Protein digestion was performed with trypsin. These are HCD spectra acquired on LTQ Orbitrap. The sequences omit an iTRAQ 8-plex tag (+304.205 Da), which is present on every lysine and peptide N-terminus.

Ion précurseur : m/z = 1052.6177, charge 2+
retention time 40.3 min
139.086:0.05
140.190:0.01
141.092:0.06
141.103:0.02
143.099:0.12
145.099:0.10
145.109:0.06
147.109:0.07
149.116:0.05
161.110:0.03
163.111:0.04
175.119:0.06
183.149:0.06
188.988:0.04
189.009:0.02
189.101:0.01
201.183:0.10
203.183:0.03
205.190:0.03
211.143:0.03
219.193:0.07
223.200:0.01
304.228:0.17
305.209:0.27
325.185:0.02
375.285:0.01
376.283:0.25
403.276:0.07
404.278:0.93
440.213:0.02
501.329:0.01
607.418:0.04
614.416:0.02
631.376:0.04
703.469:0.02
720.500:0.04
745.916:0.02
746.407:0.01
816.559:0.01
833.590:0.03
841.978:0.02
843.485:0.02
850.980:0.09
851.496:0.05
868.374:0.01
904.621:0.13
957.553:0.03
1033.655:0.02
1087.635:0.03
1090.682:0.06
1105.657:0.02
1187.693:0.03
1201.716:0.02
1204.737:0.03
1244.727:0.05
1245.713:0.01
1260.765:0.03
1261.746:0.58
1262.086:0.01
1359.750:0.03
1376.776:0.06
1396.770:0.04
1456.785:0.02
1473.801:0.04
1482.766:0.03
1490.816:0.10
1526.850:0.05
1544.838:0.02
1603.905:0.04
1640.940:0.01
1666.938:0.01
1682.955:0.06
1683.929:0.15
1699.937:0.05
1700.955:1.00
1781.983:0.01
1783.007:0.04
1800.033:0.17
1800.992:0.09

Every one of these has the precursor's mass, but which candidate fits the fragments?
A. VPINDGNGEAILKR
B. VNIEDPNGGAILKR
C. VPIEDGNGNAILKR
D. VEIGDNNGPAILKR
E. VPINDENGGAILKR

A = VPINDGNGEAILKR. Matched ions (b and y): 20 for A, 8 for B, 13 for C, 8 for D and 17 for E.

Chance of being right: 99%
Labelled peaks: 175.119 = y1; 607.418 = y2; 720.500 = y3; 833.590 = y4; 904.621 = y5; 1033.655 = y6; 1090.682 = y7; 1204.737 = y8; 1261.746 = y9; 631.376 = y9²⁺; 1376.776 = y10; 1490.816 = y11; 745.916 = y11²⁺; 1603.905 = y12; 1700.955 = y13; 850.980 = y13²⁺; 404.278 = b1; 501.329 = b2; 614.416 = b3; 843.485 = b5; 703.469 = y3-NH3; 816.559 = y4-NH3; 1187.693 = y8-NH3; 1244.727 = y9-NH3; 1359.750 = y10-NH3; 1473.801 = y11-NH3; 1682.955 = y13-H2O; 1683.929 = y13-NH3; 841.978 = y13-H2O²⁺; 376.283 = a1; 183.149 = PI-CO internal; 211.143 = PI internal; 325.185 = PIN internal; 440.213 = PIND internal; 305.209 = cleaved tag